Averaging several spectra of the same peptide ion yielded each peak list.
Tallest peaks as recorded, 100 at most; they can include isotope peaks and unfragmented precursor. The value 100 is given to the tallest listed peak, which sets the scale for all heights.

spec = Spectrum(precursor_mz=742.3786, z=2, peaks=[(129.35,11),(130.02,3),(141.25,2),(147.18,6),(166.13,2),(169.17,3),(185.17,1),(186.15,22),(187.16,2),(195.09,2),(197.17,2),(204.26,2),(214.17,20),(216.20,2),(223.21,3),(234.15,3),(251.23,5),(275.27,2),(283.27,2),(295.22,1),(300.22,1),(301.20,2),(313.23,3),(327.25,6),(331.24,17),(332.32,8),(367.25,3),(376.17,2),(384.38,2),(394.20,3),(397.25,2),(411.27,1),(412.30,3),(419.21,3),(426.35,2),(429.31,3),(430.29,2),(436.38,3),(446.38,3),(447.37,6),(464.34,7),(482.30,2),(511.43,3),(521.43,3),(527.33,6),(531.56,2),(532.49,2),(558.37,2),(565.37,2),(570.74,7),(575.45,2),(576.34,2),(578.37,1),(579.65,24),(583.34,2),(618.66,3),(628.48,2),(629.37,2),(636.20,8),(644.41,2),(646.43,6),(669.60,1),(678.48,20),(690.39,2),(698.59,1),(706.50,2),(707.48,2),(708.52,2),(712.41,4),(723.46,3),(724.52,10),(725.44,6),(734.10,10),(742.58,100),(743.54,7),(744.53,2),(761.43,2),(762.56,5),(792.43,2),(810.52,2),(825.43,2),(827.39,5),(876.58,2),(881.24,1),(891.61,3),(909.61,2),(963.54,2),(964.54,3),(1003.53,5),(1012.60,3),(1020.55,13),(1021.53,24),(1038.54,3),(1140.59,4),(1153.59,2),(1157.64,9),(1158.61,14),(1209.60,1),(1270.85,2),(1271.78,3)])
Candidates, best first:
1. NVIHGSDSVENGKK (firm)
PTMs: none; Formula: C61H102N20O23; Backbone bonds with an ion: 12 of 13; Order not fixed by the main ion series: N1-V2
Ion assignments: y1+ (147.18) | a2+ (186.15) | b2-NH3+ (197.17) | b2+ (214.17) | y2+ (275.27) | b3+ (327.25) | y3+ (332.32) | y4-NH3+ (429.31) | a4+ (436.38) | y4+ (446.38) | b4-NH3+ (447.37) | b4+ (464.34) | y9++ (482.30) | b5+ (521.43) | y5-NH3+ (558.37) | y5+ (575.45) | y11++ (579.65) | y12++ (636.20) | b7+ (723.46) | y7+ (761.43) | b8-H2O+ (792.43) | b8+ (810.52) | y8+ (876.58) | b9+ (909.61) | y9+ (963.54) | y10-NH3+ (1003.53) | y10+ (1020.55) | b10-NH3+ (1021.53) | b10+ (1038.54) | y11-NH3+ (1140.59) | y11+ (1157.64) | b12+ (1209.60)

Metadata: Derived from Zea mays. Ions fragmented via HCD. MS2 resolution: low (0.5 m/z tolerance).